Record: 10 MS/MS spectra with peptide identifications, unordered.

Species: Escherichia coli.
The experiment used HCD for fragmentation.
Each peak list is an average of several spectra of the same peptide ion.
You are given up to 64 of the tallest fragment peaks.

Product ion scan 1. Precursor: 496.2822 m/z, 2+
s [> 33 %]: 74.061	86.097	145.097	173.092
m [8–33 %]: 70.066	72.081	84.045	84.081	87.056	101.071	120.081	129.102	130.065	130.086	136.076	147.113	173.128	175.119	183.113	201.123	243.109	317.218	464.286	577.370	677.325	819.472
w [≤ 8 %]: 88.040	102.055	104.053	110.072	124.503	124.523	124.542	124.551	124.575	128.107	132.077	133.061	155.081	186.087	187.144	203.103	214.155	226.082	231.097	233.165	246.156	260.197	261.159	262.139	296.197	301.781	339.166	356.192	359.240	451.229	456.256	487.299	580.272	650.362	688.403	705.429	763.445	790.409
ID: TANQLFGIK
Match probability: 99%
Next best: none
Theoretical neutral mass: 990.5498 Da; Cleavages seen: 7 of 8; Source protein: Dipeptidyl carboxypeptidase (dcp, P24171); Location: 373-381
Peak labels:
m/z 147.11: y1
m/z 260.20: y2
m/z 317.22: y3
m/z 464.29: y4
m/z 577.37: y5
m/z 705.43: y6
m/z 819.47: y7
m/z 173.09: b2
m/z 129.10: y1-H2O
m/z 130.09: y1-NH3
m/z 688.40: y6-NH3
m/z 155.08: b2-H2O
m/z 74.06: a1
m/z 145.10: a2
m/z 186.09: int. AN
m/z 233.17: int. LF-CO
m/z 243.11: int. NQ
m/z 261.16: int. LF
m/z 356.19: int. NQL
m/z 84.05: Q-NH3 immonium
m/z 84.08: K-NH3 immonium
m/z 86.10: L/I immonium
m/z 87.06: N immonium
m/z 101.07: Q immonium
m/z 120.08: F immonium

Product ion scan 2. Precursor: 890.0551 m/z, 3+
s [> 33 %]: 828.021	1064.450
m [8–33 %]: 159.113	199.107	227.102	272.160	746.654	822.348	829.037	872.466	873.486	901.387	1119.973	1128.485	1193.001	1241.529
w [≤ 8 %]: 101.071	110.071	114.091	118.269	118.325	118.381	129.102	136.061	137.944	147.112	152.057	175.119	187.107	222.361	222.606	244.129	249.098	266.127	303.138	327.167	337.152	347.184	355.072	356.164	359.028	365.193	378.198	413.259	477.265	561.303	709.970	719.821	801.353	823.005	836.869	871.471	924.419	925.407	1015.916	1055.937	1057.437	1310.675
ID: SVPEQPNDEAYQRDDEYNQQSR
Match probability: 99%
Next best: none
Theoretical neutral mass: 2667.1433 Da; Cleavages seen: 11 of 21; Source protein: DNA recombination protein RmuC (rmuC, P0AG71); Location: 454-475
Peak labels:
m/z 175.12: y1
m/z 924.42: y7
m/z 719.82: y11 2+
m/z 801.35: y12 2+
m/z 836.87: y13 2+
m/z 901.39: y14 2+
m/z 1015.92: y16 2+
m/z 1064.45: y17 2+
m/z 1128.49: y18 2+
m/z 1193.00: y19 2+
m/z 1241.53: y20 2+
m/z 828.02: y20 3+
m/z 187.11: b2
m/z 1055.94: y17-NH3 2+
m/z 1119.97: y18-NH3 2+
m/z 159.11: a2
m/z 199.11: int. PE-CO
m/z 227.10: int. PE
m/z 101.07: Q immonium
m/z 925.41: y7 M+1

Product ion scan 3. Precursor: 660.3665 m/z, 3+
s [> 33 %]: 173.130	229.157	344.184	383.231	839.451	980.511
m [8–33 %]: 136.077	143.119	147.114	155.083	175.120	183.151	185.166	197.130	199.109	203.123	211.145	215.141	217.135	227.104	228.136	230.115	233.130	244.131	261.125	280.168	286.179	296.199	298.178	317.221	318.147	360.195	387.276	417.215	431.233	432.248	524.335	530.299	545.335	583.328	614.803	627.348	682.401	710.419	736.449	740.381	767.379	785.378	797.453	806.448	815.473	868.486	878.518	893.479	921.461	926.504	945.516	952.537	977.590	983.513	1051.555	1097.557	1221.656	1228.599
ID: TVFPISLGLASSFNLDAVK
Match probability: 99%
Next best: none
Theoretical neutral mass: 1978.0775 Da; Cleavages seen: 10 of 18; Source protein: Periplasmic beta-glucosidase (bglX, P33363); Location: 118-136
Peak labels:
m/z 147.11: y1
m/z 317.22: y3
m/z 432.25: y4
m/z 545.34: y5
m/z 806.45: y7
m/z 893.48: y8
m/z 980.51: y9
m/z 1051.56: y10
m/z 1221.66: y12
m/z 815.47: b8
m/z 229.16: y2-NH3
m/z 173.13: a2
m/z 280.17: int. PIS-H2O
m/z 298.18: int. PIS

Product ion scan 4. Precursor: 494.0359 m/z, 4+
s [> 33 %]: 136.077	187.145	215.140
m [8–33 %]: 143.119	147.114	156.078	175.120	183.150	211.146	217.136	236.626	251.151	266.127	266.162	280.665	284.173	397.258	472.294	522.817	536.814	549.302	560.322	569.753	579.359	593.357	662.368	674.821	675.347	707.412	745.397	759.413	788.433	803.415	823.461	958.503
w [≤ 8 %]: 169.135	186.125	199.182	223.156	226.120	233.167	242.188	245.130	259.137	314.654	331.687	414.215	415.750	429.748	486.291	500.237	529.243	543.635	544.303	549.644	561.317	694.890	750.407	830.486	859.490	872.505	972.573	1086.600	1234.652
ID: TIIKESRPFILDYLHK
Match probability: 99%
Next best: none
Theoretical neutral mass: 1972.1146 Da; Cleavages seen: 11 of 15; Source protein: Oxygen-insensitive NADPH nitroreductase (nfsA, P17117); Location: 219-234
Peak labels:
m/z 147.11: y1
m/z 284.17: y2
m/z 397.26: y3
m/z 560.32: y4
m/z 280.67: y4 2+
m/z 675.35: y5
m/z 788.43: y6
m/z 694.89: y11 2+
m/z 759.41: y12 2+
m/z 823.46: y13 2+
m/z 215.14: b2
m/z 536.81: b9 2+
m/z 593.36: b10 2+
m/z 707.41: b12 2+
m/z 266.16: y2-H2O
m/z 750.41: y12-H2O 2+
m/z 187.15: a2
m/z 217.14: int. PF-CO
m/z 223.16: int. LH-CO
m/z 242.19: int. IK
m/z 245.13: int. PF
m/z 251.15: int. LH
m/z 414.22: int. YLH
m/z 529.24: int. DYLH
m/z 136.08: Y immonium
m/z 561.32: y4 M+1

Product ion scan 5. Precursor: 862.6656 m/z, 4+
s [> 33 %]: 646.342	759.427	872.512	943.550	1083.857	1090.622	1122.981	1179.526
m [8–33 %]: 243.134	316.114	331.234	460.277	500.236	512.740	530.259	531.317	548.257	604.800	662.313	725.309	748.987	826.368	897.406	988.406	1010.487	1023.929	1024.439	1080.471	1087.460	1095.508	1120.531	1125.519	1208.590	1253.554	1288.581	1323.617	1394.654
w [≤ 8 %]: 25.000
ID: TPPEERDQAAIDASC[Carbamidomethyl]KEC[Carbamidomethyl]DALFALLDAELAK
Match probability: 99%
Next best: none
Theoretical neutral mass: 3446.6334 Da; Cleavages seen: 16 of 30; Source protein: Glutathione S-transferase GstB (gstB, P0ACA7); Location: 120-150
Peak labels:
m/z 331.23: y3
m/z 460.28: y4
m/z 531.32: y5
m/z 646.34: y6
m/z 759.43: y7
m/z 872.51: y8
m/z 943.55: y9
m/z 1090.62: y10
m/z 1120.53: y20 2+
m/z 1083.86: y29 3+
m/z 512.74: b9 2+
m/z 1095.51: b10
m/z 548.26: b10 2+
m/z 1208.59: b11
m/z 604.80: b11 2+
m/z 1323.62: b12
m/z 662.31: b12 2+
m/z 1394.65: b13
m/z 1087.46: b19 2+
m/z 725.31: b19 3+
m/z 1122.98: b20 2+
m/z 748.99: b20 3+
m/z 1179.53: b21 2+
m/z 1288.58: b23 2+
m/z 243.13: int. EL
m/z 316.11: int. DAE

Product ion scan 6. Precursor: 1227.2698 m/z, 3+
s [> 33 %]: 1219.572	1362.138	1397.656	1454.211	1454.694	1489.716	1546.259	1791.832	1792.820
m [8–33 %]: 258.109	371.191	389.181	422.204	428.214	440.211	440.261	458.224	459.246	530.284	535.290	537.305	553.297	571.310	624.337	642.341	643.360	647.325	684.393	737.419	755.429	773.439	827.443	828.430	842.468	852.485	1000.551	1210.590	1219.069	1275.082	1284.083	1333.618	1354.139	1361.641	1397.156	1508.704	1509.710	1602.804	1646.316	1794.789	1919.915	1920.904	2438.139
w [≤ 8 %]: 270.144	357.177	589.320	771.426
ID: TSSLSILAIAGVEPYQEKPGEEYMN[Deamidated]EAQLAHFR
Match probability: 98%
Next best: none
Theoretical neutral mass: 3678.7876 Da; Cleavages seen: 18 of 32; Source protein: RNA polymerase-binding transcription factor DksA (dksA, P0ABS1); Location: 9-41
Peak labels:
m/z 459.25: y3
m/z 530.28: y4
m/z 643.36: y5
m/z 771.43: y6
m/z 842.47: y7
m/z 1509.71: y12
m/z 1792.82: y15
m/z 1920.90: y16
m/z 2438.14: y20
m/z 1219.57: y20 2+
m/z 1284.08: y21 2+
m/z 1333.62: y22 2+
m/z 1362.14: y23 2+
m/z 1397.66: y24 2+
m/z 1454.21: y25 2+
m/z 1489.72: y26 2+
m/z 1546.26: y27 2+
m/z 1602.80: y28 2+
m/z 1646.32: y29 2+
m/z 589.32: b6
m/z 773.44: b8
m/z 1210.59: y20-H2O 2+
m/z 1275.08: y21-H2O 2+
m/z 258.11: b3-H2O
m/z 371.19: b4-H2O
m/z 458.22: b5-H2O
m/z 571.31: b6-H2O
m/z 684.39: b7-H2O
m/z 755.43: b8-H2O
m/z 357.18: int. AGVE
m/z 389.18: int. PYQ
m/z 1454.69: y25 2+ M+1

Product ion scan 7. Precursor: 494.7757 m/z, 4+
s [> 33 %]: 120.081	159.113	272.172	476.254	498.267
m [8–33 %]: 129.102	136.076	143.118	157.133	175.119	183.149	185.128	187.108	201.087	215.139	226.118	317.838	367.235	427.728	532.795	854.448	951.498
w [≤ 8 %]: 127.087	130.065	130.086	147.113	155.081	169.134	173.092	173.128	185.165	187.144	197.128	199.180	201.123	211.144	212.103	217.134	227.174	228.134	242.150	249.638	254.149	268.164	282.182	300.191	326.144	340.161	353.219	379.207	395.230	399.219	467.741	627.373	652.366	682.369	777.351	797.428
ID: SVLAELGLELPGGNKPEPR
Match probability: 99%
Next best: none
Theoretical neutral mass: 1975.0738 Da; Cleavages seen: 10 of 18; Source protein: Ribonuclease R (rnr, P21499); Location: 499-517
Peak labels:
m/z 175.12: y1
m/z 272.17: y2
m/z 498.27: y4
m/z 249.64: y4 2+
m/z 797.43: y7
m/z 399.22: y7 2+
m/z 854.45: y8
m/z 427.73: y8 2+
m/z 951.50: y9
m/z 476.25: y9 2+
m/z 317.84: y9 3+
m/z 532.80: y10 2+
m/z 682.37: y13 2+
m/z 187.11: b2
m/z 300.19: b3
m/z 467.74: y9-NH3 2+
m/z 282.18: b3-H2O
m/z 353.22: b4-H2O
m/z 652.37: b7-H2O
m/z 159.11: a2
m/z 127.09: int. PG-CO
m/z 155.08: int. PG
m/z 157.13: int. LA-CO
m/z 173.09: int. AE-CO
m/z 183.15: int. LP-CO
m/z 185.13: int. LA
m/z 201.09: int. AE
m/z 211.14: int. LP
m/z 212.10: int. PGG
m/z 268.16: int. LPG
m/z 326.14: int. PGGN

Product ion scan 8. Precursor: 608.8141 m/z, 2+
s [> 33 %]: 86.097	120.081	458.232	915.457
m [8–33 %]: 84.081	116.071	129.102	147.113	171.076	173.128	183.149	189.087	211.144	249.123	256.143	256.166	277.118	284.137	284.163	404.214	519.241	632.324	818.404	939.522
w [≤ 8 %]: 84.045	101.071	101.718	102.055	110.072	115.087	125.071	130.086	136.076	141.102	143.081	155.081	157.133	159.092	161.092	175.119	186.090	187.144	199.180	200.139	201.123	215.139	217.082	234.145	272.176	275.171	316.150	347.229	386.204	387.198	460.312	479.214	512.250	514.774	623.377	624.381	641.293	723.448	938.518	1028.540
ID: STLPWIDEGAK
Match probability: 99%
Next best: none
Theoretical neutral mass: 1215.6136 Da; Cleavages seen: 8 of 10; Source protein: Uncharacterized protein YggN (yggN, P0ADS9); Location: 82-92
Peak labels:
m/z 147.11: y1
m/z 275.17: y3
m/z 404.21: y4
m/z 519.24: y5
m/z 632.32: y6
m/z 818.40: y7
m/z 915.46: y8
m/z 458.23: y8 2+
m/z 1028.54: y9
m/z 514.77: y9 2+
m/z 189.09: b2
m/z 129.10: y1-H2O
m/z 130.09: y1-NH3
m/z 200.14: y2-H2O
m/z 201.12: y2-NH3
m/z 386.20: y4-H2O
m/z 171.08: b2-H2O
m/z 284.16: b3-H2O
m/z 161.09: a2
m/z 183.15: int. LP-CO
m/z 187.14: int. TL-CO
m/z 211.14: int. LP
m/z 215.14: int. TL
m/z 256.14: int. PW-CO
m/z 284.14: int. PW
m/z 512.25: int. PWID
m/z 641.29: int. PWIDE
m/z 84.05: E-H2O immonium
m/z 84.08: K-NH3 immonium
m/z 86.10: L/I immonium
m/z 102.06: E immonium
m/z 159.09: W immonium

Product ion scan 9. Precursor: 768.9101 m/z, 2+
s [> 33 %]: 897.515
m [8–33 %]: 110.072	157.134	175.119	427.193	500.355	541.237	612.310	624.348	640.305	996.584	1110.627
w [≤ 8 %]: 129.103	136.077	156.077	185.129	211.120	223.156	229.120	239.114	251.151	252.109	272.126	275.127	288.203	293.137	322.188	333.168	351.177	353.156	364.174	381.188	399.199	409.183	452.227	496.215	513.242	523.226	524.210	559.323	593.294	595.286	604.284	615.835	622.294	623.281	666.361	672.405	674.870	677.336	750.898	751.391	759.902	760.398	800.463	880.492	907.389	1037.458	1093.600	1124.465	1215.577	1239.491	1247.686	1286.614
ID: STTHNVPQGDLVLR
Match probability: 99%
Next best: none
Theoretical neutral mass: 1535.8056 Da; Cleavages seen: 10 of 13; Source protein: Acyl-CoA thioester hydrolase YciA (yciA, P0A8Z0); Location: 2-15
Peak labels:
m/z 175.12: y1
m/z 288.20: y2
m/z 500.36: y4
m/z 672.41: y6
m/z 800.46: y7
m/z 897.52: y8
m/z 996.58: y9
m/z 1110.63: y10
m/z 1247.69: y11
m/z 624.35: y11 2+
m/z 674.87: y12 2+
m/z 427.19: b4
m/z 541.24: b5
m/z 640.31: b6
m/z 1037.46: b10
m/z 880.49: y8-NH3
m/z 1093.60: y10-NH3
m/z 615.84: y11-NH3 2+
m/z 666.36: y12-NH3 2+
m/z 272.13: b3-H2O
m/z 409.18: b4-H2O
m/z 523.23: b5-H2O
m/z 524.21: b5-NH3
m/z 622.29: b6-H2O
m/z 623.28: b6-NH3
m/z 399.20: a4
m/z 513.24: a5
m/z 612.31: a6
m/z 759.90: precursor-H2O 2+
m/z 760.40: precursor-NH3 2+
m/z 211.12: int. TH-CO
m/z 229.12: int. DL
m/z 239.11: int. TH
m/z 252.11: int. HN
m/z 351.18: int. HNV
m/z 353.16: int. THN
m/z 452.23: int. THNV
m/z 110.07: H immonium

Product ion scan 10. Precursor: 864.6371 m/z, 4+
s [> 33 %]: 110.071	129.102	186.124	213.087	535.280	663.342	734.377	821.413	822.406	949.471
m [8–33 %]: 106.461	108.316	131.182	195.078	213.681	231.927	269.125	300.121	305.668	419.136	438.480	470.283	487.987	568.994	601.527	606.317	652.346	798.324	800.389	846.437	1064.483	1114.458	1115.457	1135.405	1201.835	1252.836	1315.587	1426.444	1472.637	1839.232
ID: [Acetyl]-STSDDIHNTTATGKC[Carbamidomethyl]PFHQGGHDQSAGAGTTTR
Match probability: 90%
Next best: none
Theoretical neutral mass: 3454.5192 Da; Cleavages seen: 10 of 32; Source protein: Catalase-peroxidase (katG, P13029); Location: 2-34
Peak labels:
m/z 535.28: y5
m/z 606.32: y6
m/z 663.34: y7
m/z 734.38: y8
m/z 821.41: y9
m/z 949.47: y10
m/z 1064.48: y11
m/z 1315.59: y14
m/z 798.32: b7
m/z 1114.46: b10
m/z 213.09: b2-H2O
m/z 300.12: b3-H2O
m/z 186.12: int. GK
m/z 419.14: int. TSDD
m/z 110.07: H immonium
m/z 822.41: y9 M+1
m/z 1115.46: b10 M+1